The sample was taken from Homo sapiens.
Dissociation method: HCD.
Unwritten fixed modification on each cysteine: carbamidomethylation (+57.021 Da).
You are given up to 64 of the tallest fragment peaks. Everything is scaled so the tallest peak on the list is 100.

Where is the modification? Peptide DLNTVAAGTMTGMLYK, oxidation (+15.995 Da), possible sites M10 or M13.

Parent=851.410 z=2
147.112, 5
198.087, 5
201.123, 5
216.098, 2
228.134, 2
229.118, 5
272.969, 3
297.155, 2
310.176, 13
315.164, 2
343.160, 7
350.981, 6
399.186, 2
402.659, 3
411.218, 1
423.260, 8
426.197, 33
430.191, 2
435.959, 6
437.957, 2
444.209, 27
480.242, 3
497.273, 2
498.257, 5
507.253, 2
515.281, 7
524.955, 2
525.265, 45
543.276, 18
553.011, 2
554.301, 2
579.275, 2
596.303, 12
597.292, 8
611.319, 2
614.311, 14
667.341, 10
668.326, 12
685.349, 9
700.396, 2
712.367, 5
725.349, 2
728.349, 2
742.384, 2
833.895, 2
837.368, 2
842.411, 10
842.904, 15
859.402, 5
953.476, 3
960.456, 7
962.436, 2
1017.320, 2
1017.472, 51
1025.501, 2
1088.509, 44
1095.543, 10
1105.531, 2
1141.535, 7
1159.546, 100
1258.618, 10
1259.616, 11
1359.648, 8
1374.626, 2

The fragment evidence, y4 at 554.301, y5 at 611.319 and y6 at 712.367, agrees with M10 but not with M13. It sits on M10: DLNTVAAGTM[Oxidation]TGMLYK.

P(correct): 0.99
Fragment matches: 147.112: y1 +K, 310.176: y2 +Y, 423.260: y3 +L, 554.301: y4 +M, 611.319: y5 +G, 712.367: y6 +T, 859.402: y7 +M[Oxidation], 960.456: y8 +T, 1017.472: y9 +G, 1088.509: y10 +A, 1159.546: y11 +A, 1258.618: y12 +V, 1359.648: y13 +T, 229.118: b2 +DL, 343.160: b3 +N, 444.209: b4 +T, 543.276: b5 +V, 614.311: b6 +A, 685.349: b7 +A, 953.476: y9-CH4SO, 1095.543: y11-CH4SO, 1141.535: y11-H2O, 728.349: y14-H2O²⁺, 426.197: b4-H2O, 525.265: b5-H2O, 596.303: b6-H2O, 597.292: b6-NH3, 667.341: b7-H2O, 668.326: b7-NH3, 725.349: b8-NH3, 1374.626: b14-H2O, 201.123: a2, 315.164: a3, 515.281: a5, 842.411: precursor-H2O²⁺, 842.904: precursor-NH3²⁺, 198.087: int NT-H2O, 216.098: int NT, 228.134: int LN, 1259.616: y12 13C